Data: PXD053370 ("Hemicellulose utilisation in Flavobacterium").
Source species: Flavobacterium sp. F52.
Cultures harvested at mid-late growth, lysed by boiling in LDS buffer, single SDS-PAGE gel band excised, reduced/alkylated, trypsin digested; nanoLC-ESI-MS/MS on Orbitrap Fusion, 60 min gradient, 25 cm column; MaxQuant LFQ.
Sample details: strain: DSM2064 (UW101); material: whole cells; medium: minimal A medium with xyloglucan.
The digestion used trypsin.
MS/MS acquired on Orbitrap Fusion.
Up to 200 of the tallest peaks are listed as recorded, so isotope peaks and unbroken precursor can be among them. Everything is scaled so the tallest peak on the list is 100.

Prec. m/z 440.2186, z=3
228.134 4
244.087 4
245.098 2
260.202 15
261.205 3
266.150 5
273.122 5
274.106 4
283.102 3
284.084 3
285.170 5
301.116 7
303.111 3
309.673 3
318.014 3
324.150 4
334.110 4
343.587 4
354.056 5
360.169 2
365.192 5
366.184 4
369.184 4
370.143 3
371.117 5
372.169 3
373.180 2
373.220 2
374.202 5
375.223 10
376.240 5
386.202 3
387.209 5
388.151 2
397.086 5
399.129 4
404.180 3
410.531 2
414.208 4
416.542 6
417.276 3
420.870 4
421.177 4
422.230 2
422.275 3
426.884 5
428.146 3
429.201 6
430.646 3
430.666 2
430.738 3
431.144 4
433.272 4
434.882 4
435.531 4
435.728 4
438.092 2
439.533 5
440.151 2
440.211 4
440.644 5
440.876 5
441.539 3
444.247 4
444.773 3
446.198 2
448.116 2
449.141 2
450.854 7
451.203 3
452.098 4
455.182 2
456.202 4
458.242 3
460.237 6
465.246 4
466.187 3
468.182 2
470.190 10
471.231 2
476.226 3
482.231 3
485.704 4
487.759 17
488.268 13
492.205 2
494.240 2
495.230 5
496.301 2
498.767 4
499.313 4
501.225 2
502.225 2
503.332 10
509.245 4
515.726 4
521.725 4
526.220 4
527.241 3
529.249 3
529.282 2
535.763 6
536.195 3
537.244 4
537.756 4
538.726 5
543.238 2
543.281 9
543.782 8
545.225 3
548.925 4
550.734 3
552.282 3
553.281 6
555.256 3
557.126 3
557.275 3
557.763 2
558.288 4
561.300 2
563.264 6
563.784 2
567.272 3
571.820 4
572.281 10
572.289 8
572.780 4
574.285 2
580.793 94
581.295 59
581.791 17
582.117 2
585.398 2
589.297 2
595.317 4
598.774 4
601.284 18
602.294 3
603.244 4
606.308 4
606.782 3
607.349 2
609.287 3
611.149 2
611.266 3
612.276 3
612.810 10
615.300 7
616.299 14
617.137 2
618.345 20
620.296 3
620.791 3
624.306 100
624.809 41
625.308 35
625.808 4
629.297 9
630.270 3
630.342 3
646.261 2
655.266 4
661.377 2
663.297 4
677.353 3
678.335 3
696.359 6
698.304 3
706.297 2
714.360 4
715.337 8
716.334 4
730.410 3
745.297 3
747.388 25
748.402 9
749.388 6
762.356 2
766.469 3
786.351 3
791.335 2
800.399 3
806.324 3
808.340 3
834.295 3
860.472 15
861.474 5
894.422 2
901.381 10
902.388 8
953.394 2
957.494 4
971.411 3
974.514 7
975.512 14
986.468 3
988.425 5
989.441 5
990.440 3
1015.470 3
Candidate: ASGENLEDKDIK, probability 99%
Formula: C54H91N15O23
Precursor error: -5.5 ppm
Matched intensity: 42%
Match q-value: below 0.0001
Order taken from the database: D8-K9, D10-K12
Annotated peaks: 375.223 y3 +DIK | 618.345 y5 +DK | 309.673 y5^2 | 747.388 y6 +E | 374.202 y6^2 | 860.472 y7 +L | 430.738 y7^2 | 974.514 y8 +N | 487.759 y8^2 | 552.282 y9^2 +E | 580.793 y10^2 +G | 624.306 y11^2 +S | 416.542 y11^3 | 365.192 y6-18^2 | 422.230 y7-17^2 | 957.494 y8-17 | 543.281 y9-18^2 | 572.281 y10-17^2 | 615.300 y11-18^2 | 521.725 b10-17^2 | 228.134 internal NL | 283.102 internal GEN-18 | 301.116 internal GEN | 543.782 y9-18^2 iso1 | 572.780 y10-17^2 iso1 | 581.295 y10^2 iso1 | 624.809 y11^2 iso1 | 625.308 y11^2 iso2 | 625.808 y11^2 iso3 | 861.474 y7 iso1